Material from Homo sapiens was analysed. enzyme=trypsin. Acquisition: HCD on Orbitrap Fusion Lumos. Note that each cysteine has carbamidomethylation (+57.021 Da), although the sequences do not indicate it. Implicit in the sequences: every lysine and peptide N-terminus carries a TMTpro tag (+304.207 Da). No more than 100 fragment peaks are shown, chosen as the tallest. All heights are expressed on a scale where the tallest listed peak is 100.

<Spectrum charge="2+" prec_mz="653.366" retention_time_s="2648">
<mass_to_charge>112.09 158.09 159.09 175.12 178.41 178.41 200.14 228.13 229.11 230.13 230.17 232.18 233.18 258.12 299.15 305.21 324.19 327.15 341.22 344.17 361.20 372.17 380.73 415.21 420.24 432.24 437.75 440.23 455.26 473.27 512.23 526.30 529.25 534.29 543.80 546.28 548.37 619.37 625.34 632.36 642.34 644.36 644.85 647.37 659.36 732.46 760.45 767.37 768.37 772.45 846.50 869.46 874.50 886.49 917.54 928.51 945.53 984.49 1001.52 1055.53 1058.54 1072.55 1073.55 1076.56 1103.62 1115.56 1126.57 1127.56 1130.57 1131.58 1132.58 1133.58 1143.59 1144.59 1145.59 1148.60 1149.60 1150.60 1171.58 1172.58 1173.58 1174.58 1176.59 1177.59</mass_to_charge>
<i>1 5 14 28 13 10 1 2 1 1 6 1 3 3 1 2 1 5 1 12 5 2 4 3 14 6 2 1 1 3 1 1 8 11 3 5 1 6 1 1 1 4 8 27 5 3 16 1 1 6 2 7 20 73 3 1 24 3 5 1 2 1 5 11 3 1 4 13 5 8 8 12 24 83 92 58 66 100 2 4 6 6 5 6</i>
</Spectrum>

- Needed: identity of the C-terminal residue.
  Arginine, written R.

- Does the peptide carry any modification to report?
  The answer is no.

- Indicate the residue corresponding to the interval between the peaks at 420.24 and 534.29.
  The spacing of 114.05 matches asparagine (N), whose residue mass is 114.04.

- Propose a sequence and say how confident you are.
  1. DNLLNAWR (secure)

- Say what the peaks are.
  112.09 = immonium R-NH3 | 158.09 = y1-NH3 | 159.09 = immonium W | 175.12 = y1 | 305.21 = whole tag | 341.22 = internal-NLL | 344.17 = y2-NH3 | 361.20 = y2 | 372.17 = internal-NAW | 415.21 = y3-NH3 | 420.24 = b1 | 432.24 = y3 | 455.26 = internal-NLLN | 529.25 = y4-NH3 | 534.29 = b2 | 546.28 = y4 | 619.37 = a3 | 642.34 = y5-NH3 | 644.36 = prec-H2O++ | 644.85 = prec-NH3++ | 647.37 = b3 | 659.36 = y5 | 732.46 = a4 | 760.45 = b4 | 772.45 = y6 | 846.50 = a5 | 869.46 = y7-NH3 | 874.50 = b5 | 886.49 = y7 | 917.54 = a6 | 928.51 = b6-NH3 | 945.53 = b6

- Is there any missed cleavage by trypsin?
  Missed sites: 0.

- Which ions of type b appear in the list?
  b1, b2, b3, b4, b5 and b6.